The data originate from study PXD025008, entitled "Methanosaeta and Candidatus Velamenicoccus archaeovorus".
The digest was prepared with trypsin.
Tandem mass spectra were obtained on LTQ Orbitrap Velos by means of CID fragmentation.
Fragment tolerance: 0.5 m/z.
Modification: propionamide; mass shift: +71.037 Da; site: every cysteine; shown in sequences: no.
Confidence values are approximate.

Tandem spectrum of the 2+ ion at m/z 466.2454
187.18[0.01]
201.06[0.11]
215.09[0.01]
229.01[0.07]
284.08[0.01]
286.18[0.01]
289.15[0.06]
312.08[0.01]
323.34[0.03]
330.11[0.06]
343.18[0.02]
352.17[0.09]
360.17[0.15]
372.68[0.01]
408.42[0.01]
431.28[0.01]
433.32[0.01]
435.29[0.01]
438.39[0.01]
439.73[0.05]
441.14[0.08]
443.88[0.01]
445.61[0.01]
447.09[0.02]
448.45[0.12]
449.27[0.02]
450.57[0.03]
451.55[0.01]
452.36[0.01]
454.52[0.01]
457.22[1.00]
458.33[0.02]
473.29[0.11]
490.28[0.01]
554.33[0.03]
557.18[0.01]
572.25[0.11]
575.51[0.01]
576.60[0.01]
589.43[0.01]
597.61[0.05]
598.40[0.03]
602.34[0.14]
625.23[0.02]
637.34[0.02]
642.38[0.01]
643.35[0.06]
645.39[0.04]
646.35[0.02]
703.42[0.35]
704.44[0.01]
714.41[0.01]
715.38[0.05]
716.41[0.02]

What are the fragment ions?
201.06 a2 | 229.01 b2 | 289.15 y2 | 330.11 b3 | 352.17 y6 2+ | 360.17 y3 | 441.14 b4-H2O | 457.22 prec-H2O 2+ | 473.29 y4 | 554.33 b5-H2O | 572.25 b5 | 602.34 y5 | 643.35 b6 | 703.42 y6 | 704.44 y6 13C

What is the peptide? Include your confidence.
DLTELANR - 99%

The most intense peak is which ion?
At m/z 457.22 the ion is prec-H2O 2+, which denotes the whole peptide after loss of water.

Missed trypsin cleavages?
No missed cleavages.

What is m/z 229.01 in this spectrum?
It is b2 at m/z 229.01: the first 2 residues (DL), charge 1+.

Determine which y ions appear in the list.
y2, y3, y4, y5 and y6.